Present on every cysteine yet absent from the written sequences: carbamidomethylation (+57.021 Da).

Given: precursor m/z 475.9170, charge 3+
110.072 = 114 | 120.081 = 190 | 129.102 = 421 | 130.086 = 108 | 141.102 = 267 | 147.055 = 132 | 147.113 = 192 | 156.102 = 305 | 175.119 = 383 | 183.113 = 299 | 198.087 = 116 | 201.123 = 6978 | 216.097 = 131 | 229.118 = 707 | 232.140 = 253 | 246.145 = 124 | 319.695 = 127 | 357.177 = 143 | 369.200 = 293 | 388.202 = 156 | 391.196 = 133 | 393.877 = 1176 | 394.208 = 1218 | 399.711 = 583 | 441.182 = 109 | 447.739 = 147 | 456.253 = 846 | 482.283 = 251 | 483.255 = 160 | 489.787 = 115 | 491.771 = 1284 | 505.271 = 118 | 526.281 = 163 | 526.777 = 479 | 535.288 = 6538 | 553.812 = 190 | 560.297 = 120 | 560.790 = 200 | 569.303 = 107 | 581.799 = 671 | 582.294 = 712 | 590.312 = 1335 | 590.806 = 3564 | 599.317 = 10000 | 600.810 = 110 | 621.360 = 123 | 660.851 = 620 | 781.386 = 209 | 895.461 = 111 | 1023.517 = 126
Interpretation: DIQSALCRLHGR
Estimated probability: 0.99
PTMs: only the fixed ones; Formula: C58H100N22O18S; Theoretical neutral mass: 1424.7307 Da; Error: -1.0 ppm; Backbone bonds with an ion: 10 of 11; Observed mass: 1424.729 Da
Peak assignments: 110.072 = Imm-H, 175.119 = y1, 198.087 = QS-H2O internal, 201.123 = a2, 216.097 = QS internal, 229.118 = b2, 232.140 = y2, 319.695 = y5(2+), 357.177 = b3, 369.200 = y3, 391.196 = y6-NH3(2+), 399.711 = y6(2+), 447.739 = y7-NH3(2+), 456.253 = y7(2+), 482.283 = y4, 483.255 = y8-NH3(2+), 491.771 = y8(2+), 526.281 = y9-H2O(2+), 526.777 = y9-NH3(2+), 535.288 = y9(2+), 590.312 = y10-H2O(2+), 590.806 = y10-NH3(2+), 599.317 = y10(2+), 621.360 = y5-NH3, 781.386 = y6-NH3

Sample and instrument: Sample conditions: run type: standard. Frag. method: HCD. Source: synthetic peptides.